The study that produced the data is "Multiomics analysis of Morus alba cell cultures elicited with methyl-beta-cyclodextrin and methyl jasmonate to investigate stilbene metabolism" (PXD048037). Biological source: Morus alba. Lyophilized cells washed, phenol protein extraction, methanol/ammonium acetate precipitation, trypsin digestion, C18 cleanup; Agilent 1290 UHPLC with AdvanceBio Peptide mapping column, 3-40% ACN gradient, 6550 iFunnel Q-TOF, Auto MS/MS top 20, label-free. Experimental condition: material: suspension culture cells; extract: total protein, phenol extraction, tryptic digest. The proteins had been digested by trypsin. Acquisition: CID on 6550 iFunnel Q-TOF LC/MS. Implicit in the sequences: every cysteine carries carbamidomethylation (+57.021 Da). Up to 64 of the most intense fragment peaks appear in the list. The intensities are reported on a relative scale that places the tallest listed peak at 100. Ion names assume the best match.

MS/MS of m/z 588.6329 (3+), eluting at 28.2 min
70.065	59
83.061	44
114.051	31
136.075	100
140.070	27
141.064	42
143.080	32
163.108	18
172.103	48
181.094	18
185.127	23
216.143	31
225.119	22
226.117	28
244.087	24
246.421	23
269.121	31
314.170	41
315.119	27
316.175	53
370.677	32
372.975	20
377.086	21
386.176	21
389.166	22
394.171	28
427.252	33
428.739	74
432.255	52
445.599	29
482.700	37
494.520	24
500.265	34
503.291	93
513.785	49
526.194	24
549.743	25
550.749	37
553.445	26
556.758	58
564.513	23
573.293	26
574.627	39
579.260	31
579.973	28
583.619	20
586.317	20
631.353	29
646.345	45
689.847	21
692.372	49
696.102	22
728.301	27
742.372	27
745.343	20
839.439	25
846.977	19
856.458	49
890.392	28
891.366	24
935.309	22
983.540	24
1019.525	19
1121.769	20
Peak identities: 432.255 (y4+); 503.291 (y5+); 631.353 (y6+); 316.175 (y6++); 856.458 (y8+); 428.739 (y8++); 1019.525 (y9+); 646.345 (y11++); 689.847 (y12++); 745.343 (b8+); 742.372 (y7-NH3+); 839.439 (y8-NH3+); 890.392 (b9-H2O+); 70.065 (immonium P); 136.075 (immonium Y)
Candidate sequences:
1. ADAGASK(carb)TYPQQAGTVR (toss-up)